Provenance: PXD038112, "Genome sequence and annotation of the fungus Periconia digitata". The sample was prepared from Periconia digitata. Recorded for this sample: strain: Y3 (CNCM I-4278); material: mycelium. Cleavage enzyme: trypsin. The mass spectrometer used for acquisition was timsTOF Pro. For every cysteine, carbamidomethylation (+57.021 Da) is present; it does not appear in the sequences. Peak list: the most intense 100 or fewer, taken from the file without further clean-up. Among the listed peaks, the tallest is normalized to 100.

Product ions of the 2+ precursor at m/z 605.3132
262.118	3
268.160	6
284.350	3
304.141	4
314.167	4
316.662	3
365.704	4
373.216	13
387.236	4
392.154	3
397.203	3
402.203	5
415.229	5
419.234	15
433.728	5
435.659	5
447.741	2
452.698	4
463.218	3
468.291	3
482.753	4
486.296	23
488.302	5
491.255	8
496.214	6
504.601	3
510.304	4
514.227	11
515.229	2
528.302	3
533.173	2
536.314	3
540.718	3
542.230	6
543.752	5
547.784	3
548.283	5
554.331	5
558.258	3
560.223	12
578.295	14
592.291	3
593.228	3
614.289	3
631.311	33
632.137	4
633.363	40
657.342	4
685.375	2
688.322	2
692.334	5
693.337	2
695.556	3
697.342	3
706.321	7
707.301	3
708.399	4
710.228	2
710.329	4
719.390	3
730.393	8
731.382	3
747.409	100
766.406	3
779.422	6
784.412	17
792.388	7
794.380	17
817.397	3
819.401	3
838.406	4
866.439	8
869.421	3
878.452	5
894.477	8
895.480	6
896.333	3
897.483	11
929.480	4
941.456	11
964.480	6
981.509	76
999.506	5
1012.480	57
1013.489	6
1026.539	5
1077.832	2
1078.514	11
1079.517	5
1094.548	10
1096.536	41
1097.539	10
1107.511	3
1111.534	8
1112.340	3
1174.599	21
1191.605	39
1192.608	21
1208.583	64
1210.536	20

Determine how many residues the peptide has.
10 residues long.

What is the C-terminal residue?
That is proline (P).

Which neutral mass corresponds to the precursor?
Applying (m/z − 1.00728) × 2 yields 1208.612 Da.

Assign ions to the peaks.
ion	m/z
y(3)	373.22
y(7)^2+	447.74
b(4)	463.22
y(4)-H2O	468.29
y(8)-NH3^2+	482.75
y(4)	486.30
y(8)^2+	491.26
int SFNF	496.21
b(9)^2+	547.78
b(5)-NH3	560.22
y(5)	633.36
b(6)-H2O	706.32
b(6)-NH3	707.30
y(6)-NH3	730.39
y(6)	747.41
b(7)-H2O	819.40
y(7)	894.48
y(7) 13C	895.48
y(8)-NH3	964.48
y(8)	981.51
y(9)-H2O	1078.51
y(9)-H2O 13C	1079.52
b(9)	1094.55
y(9)	1096.54
y(9) 13C	1097.54

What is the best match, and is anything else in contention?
{"LDSFNFLTRP": "almost certain"}

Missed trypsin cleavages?
None.